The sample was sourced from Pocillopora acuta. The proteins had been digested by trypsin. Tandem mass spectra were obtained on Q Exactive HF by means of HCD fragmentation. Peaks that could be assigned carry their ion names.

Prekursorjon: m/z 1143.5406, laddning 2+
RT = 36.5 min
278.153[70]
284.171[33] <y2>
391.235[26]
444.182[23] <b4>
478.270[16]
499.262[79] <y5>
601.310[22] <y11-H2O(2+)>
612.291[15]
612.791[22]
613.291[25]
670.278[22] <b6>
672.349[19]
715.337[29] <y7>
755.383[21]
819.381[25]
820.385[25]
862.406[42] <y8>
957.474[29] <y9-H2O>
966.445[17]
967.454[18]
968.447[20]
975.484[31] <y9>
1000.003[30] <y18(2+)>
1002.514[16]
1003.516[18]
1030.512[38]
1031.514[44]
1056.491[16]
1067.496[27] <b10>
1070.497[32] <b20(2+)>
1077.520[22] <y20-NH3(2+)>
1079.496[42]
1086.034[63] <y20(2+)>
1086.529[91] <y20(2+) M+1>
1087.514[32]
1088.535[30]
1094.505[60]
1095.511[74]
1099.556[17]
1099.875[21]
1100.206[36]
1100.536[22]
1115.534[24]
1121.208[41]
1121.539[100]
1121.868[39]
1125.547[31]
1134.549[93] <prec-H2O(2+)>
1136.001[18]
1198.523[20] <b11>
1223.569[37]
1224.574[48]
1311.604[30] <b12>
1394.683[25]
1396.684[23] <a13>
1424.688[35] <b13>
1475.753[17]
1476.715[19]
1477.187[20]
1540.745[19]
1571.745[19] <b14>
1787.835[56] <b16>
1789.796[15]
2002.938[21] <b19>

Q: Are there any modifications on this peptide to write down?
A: Yes, modified as follows: deamidation on N1.

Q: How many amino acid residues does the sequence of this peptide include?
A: The peptide is 21 residues long.

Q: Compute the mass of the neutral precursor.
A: 2285.067 Da. Working: subtract the proton mass 1.00728 from the m/z, then multiply by 2.

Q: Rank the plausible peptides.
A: N[Deamidated]GDRPESPNVMIIFTDGGTHK
Conf.: 0.95

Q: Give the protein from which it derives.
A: VWFA domain-containing protein (PMEA_00009234, A0AAU9WQ06, Pocillopora meandrina), residues 122 to 142 (other genes whose proteins hold it: 4).

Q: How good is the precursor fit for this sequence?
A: Theoretical m/z = 1143.5446, thus error = -3.5 ppm.

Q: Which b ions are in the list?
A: b4, b6, b10, b11, b12, b13, b14, b16, b19 and b20.

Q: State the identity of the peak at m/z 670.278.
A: Peak at m/z 670.278, assigned b6: the first 6 residues (NGDRPE), charge 1+.